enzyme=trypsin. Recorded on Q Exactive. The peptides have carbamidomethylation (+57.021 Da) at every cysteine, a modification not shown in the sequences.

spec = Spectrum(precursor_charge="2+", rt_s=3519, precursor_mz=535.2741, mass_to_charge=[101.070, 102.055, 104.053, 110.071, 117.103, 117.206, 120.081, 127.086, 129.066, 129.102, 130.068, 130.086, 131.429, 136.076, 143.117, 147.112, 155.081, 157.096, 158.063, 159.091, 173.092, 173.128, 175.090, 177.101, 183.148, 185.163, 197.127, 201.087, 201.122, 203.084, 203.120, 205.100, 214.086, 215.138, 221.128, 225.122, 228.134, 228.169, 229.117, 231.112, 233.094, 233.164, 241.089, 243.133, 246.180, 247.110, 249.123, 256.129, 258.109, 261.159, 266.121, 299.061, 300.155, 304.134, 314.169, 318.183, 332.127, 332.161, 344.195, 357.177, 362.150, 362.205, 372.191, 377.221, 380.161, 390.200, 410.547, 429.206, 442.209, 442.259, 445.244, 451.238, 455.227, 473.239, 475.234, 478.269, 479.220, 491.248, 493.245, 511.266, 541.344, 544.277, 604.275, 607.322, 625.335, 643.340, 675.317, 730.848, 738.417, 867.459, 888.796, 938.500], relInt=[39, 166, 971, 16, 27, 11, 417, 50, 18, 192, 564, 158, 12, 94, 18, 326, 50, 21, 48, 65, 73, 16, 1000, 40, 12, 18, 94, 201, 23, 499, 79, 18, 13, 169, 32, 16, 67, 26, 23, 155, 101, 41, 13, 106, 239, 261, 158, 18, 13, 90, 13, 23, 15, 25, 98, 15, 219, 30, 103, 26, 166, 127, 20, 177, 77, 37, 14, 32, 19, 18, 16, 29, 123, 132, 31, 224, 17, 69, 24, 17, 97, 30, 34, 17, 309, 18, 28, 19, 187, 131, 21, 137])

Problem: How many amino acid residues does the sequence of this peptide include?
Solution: 9 amino acid residues.

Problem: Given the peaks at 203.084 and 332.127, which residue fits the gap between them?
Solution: Peak-to-peak difference 129.043; matches glutamate (E), residue mass 129.043.

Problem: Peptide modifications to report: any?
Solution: No modifications to list.

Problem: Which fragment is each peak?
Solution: 147.112 -> y1; 246.180 -> y2; 377.221 -> y3; 478.269 -> y4; 625.335 -> y5; 738.417 -> y6; 867.459 -> y7; 938.500 -> y8; 203.084 -> b2; 332.127 -> b3; 129.102 -> y1-H2O; 130.086 -> y1-NH3; 228.169 -> y2-H2O; 607.322 -> y5-H2O; 675.317 -> b6-H2O; 175.090 -> a2; 304.134 -> a3; 173.092 -> int. AE-CO; 201.087 -> int. AE; 205.100 -> int. TM-CO; 215.138 -> int. EI-CO; 221.128 -> int. FT-CO; 225.122 -> int. EI-H2O; 231.112 -> int. FT-H2O; 233.094 -> int. TM; 233.164 -> int. IF-CO; 243.133 -> int. EI; 249.123 -> int. FT; 261.159 -> int. IF; 314.169 -> int. AEI; 332.161 -> int. TMV; 344.195 -> int. IFT-H2O; 362.150 -> int. FTM-H2O; 362.205 -> int. IFT; 372.191 -> int. EIF-H2O; 380.161 -> int. FTM; 390.200 -> int. EIF; 491.248 -> int. EIFT; 493.245 -> int. IFTM; 102.055 -> E immonium; 104.053 -> M immonium; 120.081 -> F immonium

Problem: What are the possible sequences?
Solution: MAEIFTMVK
Chance of being right: 99%

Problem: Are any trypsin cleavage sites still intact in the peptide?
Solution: No missed cleavages.

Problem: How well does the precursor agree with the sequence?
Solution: Since the calculated m/z is 535.2747, the error works out to -1.1 ppm.